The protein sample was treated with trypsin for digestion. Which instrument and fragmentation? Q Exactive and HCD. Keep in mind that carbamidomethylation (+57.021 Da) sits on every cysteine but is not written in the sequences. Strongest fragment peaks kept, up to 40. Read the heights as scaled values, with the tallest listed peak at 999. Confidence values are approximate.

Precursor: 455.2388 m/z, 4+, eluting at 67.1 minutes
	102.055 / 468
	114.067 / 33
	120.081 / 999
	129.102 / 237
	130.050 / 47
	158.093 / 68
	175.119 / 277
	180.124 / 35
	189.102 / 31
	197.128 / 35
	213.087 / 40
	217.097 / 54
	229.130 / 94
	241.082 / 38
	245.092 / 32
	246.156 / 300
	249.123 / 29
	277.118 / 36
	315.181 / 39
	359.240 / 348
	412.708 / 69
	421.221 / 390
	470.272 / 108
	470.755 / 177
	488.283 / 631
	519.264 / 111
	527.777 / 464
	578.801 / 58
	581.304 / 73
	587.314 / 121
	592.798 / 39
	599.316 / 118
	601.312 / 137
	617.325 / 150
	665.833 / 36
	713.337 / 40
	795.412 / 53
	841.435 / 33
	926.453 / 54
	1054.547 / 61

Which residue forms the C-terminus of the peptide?
Arginine [R].

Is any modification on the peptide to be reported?
None.

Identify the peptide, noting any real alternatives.
KMNVRPDVNFEELAR (prob. 0.99)

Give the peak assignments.
175.119 -> y_1, 246.156 -> y_2, 359.240 -> y_3, 180.124 -> y_3(2+), 488.283 -> y_4, 617.325 -> y_5, 315.181 -> b_5(2+), 841.435 -> b_7, 421.221 -> b_7(2+), 470.755 -> b_8(2+), 1054.547 -> b_9, 527.777 -> b_9(2+), 601.312 -> b_10(2+), 665.833 -> b_11(2+), 158.093 -> y_1-NH3, 229.130 -> y_2-NH3, 470.272 -> y_4-H2O, 599.316 -> y_5-H2O, 412.708 -> b_7-NH3(2+), 519.264 -> b_9-NH3(2+), 592.798 -> b_10-NH3(2+), 213.087 -> internal-PD, 249.123 -> internal-FE-CO, 277.118 -> internal-FE, 102.055 -> Imm-E, 120.081 -> Imm-F

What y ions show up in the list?
y1, y2, y3, y4 and y5.